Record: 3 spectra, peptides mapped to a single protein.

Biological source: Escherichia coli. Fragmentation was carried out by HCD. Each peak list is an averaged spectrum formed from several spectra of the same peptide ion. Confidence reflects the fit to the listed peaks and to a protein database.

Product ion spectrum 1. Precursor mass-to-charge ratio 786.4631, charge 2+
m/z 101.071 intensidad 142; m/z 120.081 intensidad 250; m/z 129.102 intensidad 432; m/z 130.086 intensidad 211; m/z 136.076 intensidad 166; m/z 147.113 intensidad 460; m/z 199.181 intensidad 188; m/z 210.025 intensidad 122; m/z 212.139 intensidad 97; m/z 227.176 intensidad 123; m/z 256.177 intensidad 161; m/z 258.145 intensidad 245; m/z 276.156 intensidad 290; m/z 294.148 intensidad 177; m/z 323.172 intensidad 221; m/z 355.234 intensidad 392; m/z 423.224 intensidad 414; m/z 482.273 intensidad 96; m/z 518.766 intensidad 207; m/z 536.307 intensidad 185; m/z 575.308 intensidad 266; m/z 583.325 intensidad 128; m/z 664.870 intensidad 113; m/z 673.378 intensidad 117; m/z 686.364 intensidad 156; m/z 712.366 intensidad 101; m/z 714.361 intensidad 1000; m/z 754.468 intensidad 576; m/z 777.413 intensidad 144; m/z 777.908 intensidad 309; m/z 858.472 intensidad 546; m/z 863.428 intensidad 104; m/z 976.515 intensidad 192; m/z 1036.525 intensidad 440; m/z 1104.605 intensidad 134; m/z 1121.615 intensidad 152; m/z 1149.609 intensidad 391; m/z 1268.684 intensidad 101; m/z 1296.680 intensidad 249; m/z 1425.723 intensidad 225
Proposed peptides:
1) IIQLKLEQQALM(ox)K (0.99)
Fragment matches: 754.468 is precursor-CH4SO^2, 147.113 is y1, 129.102 is y1-H2O, 355.234 is b3, 130.086 is y1-NH3, 976.515 is y8, 199.181 is a2, 294.148 is y2, 101.071 is immonium Q, 1104.605 is y9, 227.176 is b2, 673.378 is y11^2, 664.870 is y11-NH3^2, 863.428 is y7

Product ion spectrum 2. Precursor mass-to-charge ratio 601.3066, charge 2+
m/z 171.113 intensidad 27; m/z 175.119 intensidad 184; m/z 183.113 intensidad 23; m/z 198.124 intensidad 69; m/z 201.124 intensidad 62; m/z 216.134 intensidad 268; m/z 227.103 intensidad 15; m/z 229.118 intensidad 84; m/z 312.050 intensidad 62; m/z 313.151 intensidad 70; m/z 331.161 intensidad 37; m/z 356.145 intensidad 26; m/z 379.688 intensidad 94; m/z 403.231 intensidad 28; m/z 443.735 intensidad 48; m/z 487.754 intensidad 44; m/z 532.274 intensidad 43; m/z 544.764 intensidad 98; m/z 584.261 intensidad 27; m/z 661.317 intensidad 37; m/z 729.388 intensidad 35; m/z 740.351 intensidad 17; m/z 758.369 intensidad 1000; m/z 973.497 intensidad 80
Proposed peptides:
1) IDSKPEELDR (0.99)
Fragment matches: 758.369 is y6, 216.134 is int SK, 175.119 is y1, 544.764 is y9^2, 379.688 is y6^2, 229.118 is b2, 973.497 is y8, 198.124 is int SK-H2O, 201.124 is a2, 443.735 is y7^2, 532.274 is y4, 331.161 is y5^2, 661.317 is y5, 403.231 is y3, 584.261 is int PEELD, 356.145 is int PEE, 740.351 is y6-H2O, 227.103 is int PE

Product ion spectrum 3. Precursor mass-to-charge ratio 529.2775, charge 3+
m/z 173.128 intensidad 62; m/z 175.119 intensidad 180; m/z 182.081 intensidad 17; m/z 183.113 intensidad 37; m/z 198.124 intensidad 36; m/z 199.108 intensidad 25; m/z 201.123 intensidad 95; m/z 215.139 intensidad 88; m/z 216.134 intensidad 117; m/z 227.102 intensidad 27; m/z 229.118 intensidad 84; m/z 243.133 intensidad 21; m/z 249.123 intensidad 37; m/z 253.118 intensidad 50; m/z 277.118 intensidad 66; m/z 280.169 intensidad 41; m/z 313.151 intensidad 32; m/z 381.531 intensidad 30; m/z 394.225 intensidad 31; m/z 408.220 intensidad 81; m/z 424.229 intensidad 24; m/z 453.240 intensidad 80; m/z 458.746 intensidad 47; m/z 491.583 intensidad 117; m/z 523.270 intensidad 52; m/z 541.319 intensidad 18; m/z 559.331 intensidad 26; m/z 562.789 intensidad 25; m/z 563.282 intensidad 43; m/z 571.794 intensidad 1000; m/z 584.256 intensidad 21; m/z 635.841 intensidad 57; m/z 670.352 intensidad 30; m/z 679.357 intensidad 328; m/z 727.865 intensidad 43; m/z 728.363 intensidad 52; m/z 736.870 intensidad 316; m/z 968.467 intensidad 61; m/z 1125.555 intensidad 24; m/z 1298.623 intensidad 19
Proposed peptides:
1) IDSKPEELDRLDR (0.99)
Fragment matches: 571.794 is y9^2, 679.357 is y11^2, 736.870 is y12^2, 175.119 is y1, 491.583 is y12^3, 216.134 is int SK, 201.123 is a2, 215.139 is int EL-CO, 229.118 is b2, 453.240 is y11^3, 635.841 is y10^2, 523.270 is y8^2, 728.363 is y12-NH3^2, 458.746 is y7^2, 563.282 is y9-NH3^2, 727.865 is y12-H2O^2, 280.169 is y4^2, 198.124 is int SK-H2O, 394.225 is y6^2, 227.102 is int PE, 559.331 is y4, 562.789 is y9-H2O^2, 199.108 is int PE-CO, 1125.555 is y9-NH3, 424.229 is y10^3, 584.256 is int PEELD, 243.133 is int EL, 541.319 is y4-H2O

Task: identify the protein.
Chaperone protein ClpB (clpB, P63284).

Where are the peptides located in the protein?
IDSKPEELDR (405-414), IDSKPEELDRLDR (405-417), IIQLKLEQQALMK (419-431).

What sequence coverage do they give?
Coverage = 26/857 residues = 3%.